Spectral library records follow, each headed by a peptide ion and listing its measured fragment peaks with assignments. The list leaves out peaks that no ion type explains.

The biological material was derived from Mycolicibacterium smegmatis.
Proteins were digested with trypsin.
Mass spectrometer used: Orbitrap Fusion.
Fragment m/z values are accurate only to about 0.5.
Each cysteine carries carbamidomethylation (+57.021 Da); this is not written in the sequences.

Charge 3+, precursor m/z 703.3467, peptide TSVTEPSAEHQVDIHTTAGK
161.09 (26) <a2>
171.09 (13) <b2-H2O>
187.13 (5) <y2-NH3>
189.08 (35) <b2>
204.16 (10) <y2>
270.15 (34) <b3-H2O>
275.17 (11) <y3>
288.17 (8) <b3>
371.20 (11) <b4-H2O>
376.24 (21) <y4>
377.18 (5) <y4 13C>
389.21 (7) <b4>
477.30 (17) <y5>
604.07 (15) <y11 2+>
614.32 (11) <y6>
615.35 (7) <b6>
727.43 (14) <y7>
728.36 (8) <y7 13C>
787.16 (21) <y15-H2O 2+>
796.17 (100) <y15 2+>
842.53 (11) <y8>
851.67 (20) <y16-H2O 2+>
860.64 (7) <y16 2+>
911.22 (31) <y17 2+>
941.56 (10) <y9>
942.50 (8) <y9 13C>
960.78 (14) <y18 2+>
1004.49 (5) <y19 2+>
1069.63 (7) <y10>
1070.55 (6) <y10 13C>
1206.61 (9) <y11>
How sure: confident

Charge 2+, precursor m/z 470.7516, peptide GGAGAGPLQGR
158.09 (9) <a3 or y1-NH3>
168.03 (7) <b3-H2O>
175.10 (29) <y1>
186.08 (19) <b3>
215.15 (14) <a4 or y2-NH3>
225.15 (6) <b4-H2O>
232.20 (21) <y2>
243.07 (21) <b4>
285.89 (43) <y5 2+>
314.17 (18) <b5>
353.12 (12) <b6-H2O>
360.24 (27) <y3>
462.00 (8) <prec-H2O 2+>
473.25 (16) <y4>
570.35 (60) <y5>
571.36 (12) <y5 13C>
627.37 (100) <y6>
628.33 (17) <y6 13C>
698.47 (20) <y7>
755.46 (35) <y8>
756.45 (10) <y8 13C>
How sure: confident